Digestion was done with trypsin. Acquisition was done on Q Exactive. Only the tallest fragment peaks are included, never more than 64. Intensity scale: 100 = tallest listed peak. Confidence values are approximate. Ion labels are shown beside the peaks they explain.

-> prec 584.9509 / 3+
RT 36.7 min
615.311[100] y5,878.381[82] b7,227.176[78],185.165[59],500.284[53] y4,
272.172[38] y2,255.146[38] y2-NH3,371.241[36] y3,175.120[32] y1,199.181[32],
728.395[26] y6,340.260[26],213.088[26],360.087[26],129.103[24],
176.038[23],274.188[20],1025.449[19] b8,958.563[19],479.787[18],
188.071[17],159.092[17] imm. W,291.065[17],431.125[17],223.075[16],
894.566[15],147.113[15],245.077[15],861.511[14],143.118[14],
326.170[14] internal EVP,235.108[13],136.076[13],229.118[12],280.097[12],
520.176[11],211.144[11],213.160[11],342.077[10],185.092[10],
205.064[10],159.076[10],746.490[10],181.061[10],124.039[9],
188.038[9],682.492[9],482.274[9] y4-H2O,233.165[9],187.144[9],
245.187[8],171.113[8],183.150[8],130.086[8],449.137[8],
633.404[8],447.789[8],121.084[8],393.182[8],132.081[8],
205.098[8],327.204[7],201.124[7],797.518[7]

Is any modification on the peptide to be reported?
Nope.

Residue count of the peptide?
Residues: 14.

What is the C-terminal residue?
R, that is, arginine.

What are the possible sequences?
1. GWRDTFDFLDEVPR, probability 99%
Probably mixed in: VIPDLIM(+15.99)LLK [z=2] - 147.113 [y1] | 213.160 [b2] | 633.404 [y5] | 746.490 [y6] | 861.511 [y7] | 958.563 [y8]